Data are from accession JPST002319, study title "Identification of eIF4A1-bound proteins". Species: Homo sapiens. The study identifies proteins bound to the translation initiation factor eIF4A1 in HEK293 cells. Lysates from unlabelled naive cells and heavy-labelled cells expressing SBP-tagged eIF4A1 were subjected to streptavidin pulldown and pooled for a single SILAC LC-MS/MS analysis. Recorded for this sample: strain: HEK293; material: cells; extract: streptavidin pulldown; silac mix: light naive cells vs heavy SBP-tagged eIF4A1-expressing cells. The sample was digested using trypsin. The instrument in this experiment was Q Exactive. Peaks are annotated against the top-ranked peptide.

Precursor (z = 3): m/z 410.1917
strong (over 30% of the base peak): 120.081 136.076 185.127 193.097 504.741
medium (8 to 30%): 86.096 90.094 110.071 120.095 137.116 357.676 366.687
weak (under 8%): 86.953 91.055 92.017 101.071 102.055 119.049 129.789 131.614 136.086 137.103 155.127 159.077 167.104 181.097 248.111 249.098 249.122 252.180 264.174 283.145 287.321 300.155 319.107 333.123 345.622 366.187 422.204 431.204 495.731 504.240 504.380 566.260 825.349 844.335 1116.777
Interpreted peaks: y1 +R[+10.0083] (185.127) | y2 +D (300.155) | y5++ +HR[+10.0083]E (366.687) | y6++ +E (431.204) | y7++ +F (504.741) | y6-H2O++ (422.204) | y7-H2O++ (495.731) | a2 (193.097) | imm. E (102.055) | imm. H (110.071) | imm. F (120.081) | imm. Y (136.076)
Peptide: GYFEHR[+10.0083]EDR[+10.0083] [probable]
PTMs: a heavy SILAC label on R6 and a heavy SILAC label on R9; Molecular formula: C40[13C]12H73N9[15N]8O17; Calculated monoisotopic mass: 1227.5536 Da; Mass error: -0.2 ppm; Share of listed intensity explained: 64%; Bonds covered: 5 of 8; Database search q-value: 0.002; Source protein: Heterogeneous nuclear ribonucleoprotein U-like protein 1 (HNRNPUL1, Q9BUJ2); Species: Homo sapiens; Neutral mass: 1227.553 Da; Residues the ladder does not order: G1-Y2, H5-E7